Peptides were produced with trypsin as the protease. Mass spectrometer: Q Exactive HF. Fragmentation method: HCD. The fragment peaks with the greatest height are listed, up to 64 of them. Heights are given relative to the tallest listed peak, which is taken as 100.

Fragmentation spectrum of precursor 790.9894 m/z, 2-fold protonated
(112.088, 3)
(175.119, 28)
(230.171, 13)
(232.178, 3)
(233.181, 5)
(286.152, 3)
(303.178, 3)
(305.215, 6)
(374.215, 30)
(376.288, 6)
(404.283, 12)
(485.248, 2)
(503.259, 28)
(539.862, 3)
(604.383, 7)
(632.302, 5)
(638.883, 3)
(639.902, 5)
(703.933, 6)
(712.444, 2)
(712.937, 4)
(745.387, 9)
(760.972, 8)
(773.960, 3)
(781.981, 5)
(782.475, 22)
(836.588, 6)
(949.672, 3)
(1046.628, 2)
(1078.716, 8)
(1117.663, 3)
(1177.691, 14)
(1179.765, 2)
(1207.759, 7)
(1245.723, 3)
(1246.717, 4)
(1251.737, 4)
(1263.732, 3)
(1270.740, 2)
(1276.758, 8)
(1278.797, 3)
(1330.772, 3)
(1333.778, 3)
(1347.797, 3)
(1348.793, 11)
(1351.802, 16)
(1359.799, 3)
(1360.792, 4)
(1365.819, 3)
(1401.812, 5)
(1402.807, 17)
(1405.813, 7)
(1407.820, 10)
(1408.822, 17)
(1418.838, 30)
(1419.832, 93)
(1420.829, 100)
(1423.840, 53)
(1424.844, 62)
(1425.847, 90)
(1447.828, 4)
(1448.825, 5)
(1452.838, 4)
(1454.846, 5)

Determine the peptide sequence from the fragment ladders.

Taking the precursor at m/z 790.9894 with its charge of 2+, we get a neutral mass of 1579.964 Da.

Take water plus a proton (19.018) as the start and read the y series from the C-terminus:
y1 175.119: +156.101 = R
y2 303.178: +128.059 = Q
y3 374.215: +71.037 = A
y4 503.259: +129.044 = E
y5 632.302: +129.043 = E
y6 745.387: +113.085 = L/I
y7 1177.691: +432.304 = K(+304.21)
Subtract the last y ion from the whole peptide (MH+): 403.28 = V with the terminal +304.21

b series, read from the N-terminus, beginning at a proton (1.007):
b1 404.283: +403.276 = V with the terminal +304.21
b2 836.588: +432.305 = K(+304.21)
b3 949.672: +113.084 = L/I
b4 1078.716: +129.044 = E
b5 1207.759: +129.043 = E
b6 1278.797: +71.038 = A
Difference between MH+ less water and the last b ion: 284.16 = a gap that may be Q + R (this step gives no order)

With a calculated mass of 1579.954 Da, [TMTpro]-VK[TMTpro]LEEAQR is the matched peptide. The steps do not tell L from I, so the letters chosen there are not shown by the ladders.

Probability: 99%
What each peak is: 374.215 y3; 175.119 y1; 503.259 y4; 782.475 precursor-NH3²⁺; 1177.691 y7; 404.283 b1; 745.387 y6; 1078.716 b4; 604.383 b5²⁺; 1207.759 b5; 305.215 whole tag; 376.288 a1; 703.933 b7²⁺; 836.588 b2; 639.902 b6²⁺; 632.302 y5; 781.981 precursor-H2O²⁺; 539.862 b4²⁺; 1278.797 b6; 949.672 b3; 303.178 y2; 112.088 immonium R-NH3; 286.152 y2-NH3; 1179.765 a5; 485.248 y4-H2O